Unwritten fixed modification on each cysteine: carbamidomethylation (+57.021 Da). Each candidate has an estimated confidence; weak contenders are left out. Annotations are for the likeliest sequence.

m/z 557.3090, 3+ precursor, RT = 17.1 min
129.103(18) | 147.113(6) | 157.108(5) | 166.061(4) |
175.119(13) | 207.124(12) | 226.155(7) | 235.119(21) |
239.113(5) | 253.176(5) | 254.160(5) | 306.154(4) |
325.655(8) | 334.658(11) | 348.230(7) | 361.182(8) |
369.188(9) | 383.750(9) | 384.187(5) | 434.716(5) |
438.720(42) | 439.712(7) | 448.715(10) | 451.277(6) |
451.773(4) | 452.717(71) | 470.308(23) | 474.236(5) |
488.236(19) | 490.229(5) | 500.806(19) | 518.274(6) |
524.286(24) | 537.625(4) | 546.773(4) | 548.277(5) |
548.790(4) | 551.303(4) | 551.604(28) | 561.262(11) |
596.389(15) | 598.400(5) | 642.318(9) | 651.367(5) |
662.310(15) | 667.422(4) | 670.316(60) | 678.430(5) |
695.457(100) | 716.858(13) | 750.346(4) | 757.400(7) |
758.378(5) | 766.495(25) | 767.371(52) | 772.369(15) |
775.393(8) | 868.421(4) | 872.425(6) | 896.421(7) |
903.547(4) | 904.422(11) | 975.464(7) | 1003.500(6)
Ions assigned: 470.308 = y4 | 598.400 = y5 | 695.457 = y6 | 348.230 = y6^2+ | 766.495 = y7 | 383.750 = y7^2+ | 903.547 = y8 | 500.806 = y9^2+ | 651.367 = y12^2+ | 757.400 = y14^2+ | 254.160 = b2 | 369.188 = b3 | 670.316 = b6 | 767.371 = b7 | 384.187 = b7^2+ | 904.422 = b8 | 452.717 = b8^2+ | 975.464 = b9 | 488.236 = b9^2+ | 678.430 = y6-17 | 750.346 = b7-17 | 642.318 = a6 | 551.303 = p-18^3+ | 207.124 = int PH-28 | 226.155 = int PK | 235.119 = int PH | 306.154 = int PHA
Rank 1: RPDATEPHAPKPVRV
Confidence in the match: high, 99%
Modifications: none
Elemental formula: C73H120N24O21
Backbone bonds with an ion: 9 of 14
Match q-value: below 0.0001
Protein: Gcp-like domain-containing protein (FRAAL1128, Q0RRM5)
Species: Frankia alni
Probably co-isolated: HTGRTDVELTAEGER, charge 3, m/z 557.61; its peaks: 175.119 = y1 | 239.113 = b2 | 361.182 = y3 | 561.262 = y5 | 662.310 = y6 | 775.393 = y7 | 896.421 = b8 | 1003.500 = y9

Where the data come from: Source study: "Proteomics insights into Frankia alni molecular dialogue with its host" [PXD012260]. Sample organism: Frankia alni ACN14a. Experimental condition: strain: ACN14a. Proteins were subjected to digestion with trypsin. The mass spectrometer used for acquisition was Q Exactive.